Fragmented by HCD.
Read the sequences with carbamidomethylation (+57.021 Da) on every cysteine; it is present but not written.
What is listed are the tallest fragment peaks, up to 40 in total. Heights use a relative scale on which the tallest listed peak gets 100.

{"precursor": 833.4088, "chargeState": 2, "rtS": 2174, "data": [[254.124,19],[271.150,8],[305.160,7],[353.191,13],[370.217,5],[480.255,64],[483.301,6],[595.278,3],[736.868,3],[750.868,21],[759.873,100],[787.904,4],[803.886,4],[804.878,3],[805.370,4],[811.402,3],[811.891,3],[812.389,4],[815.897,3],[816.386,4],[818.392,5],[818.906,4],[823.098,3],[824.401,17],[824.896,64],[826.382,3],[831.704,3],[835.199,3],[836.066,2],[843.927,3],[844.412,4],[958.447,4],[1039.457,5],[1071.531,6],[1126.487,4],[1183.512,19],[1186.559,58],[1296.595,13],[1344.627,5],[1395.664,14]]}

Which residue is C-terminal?
Phenylalanine, symbol F.

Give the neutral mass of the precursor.
Take the m/z, subtract 1.00728, multiply what remains by 2, and you get 1664.803 Da.

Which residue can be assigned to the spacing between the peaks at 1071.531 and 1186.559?
Observed 115.028, residue mass 115.027, matched to aspartate (D).

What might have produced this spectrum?
NRVIGSGCNLDSARF
P(correct): 0.99
Runners-up: nothing close

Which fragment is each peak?
y4: 480.255
y5: 595.278
y9: 1039.457
y10: 1126.487
y11: 1183.512
y12: 1296.595
y13: 1395.664
b2: 271.150
b3: 370.217
b4: 483.301
b8: 844.412
b9: 958.447
b10: 1071.531
b11: 1186.559
b13: 1344.627
b14++: 750.868
y2-NH3: 305.160
b2-NH3: 254.124
b3-NH3: 353.191
p-H2O++: 824.401
p-NH3++: 824.896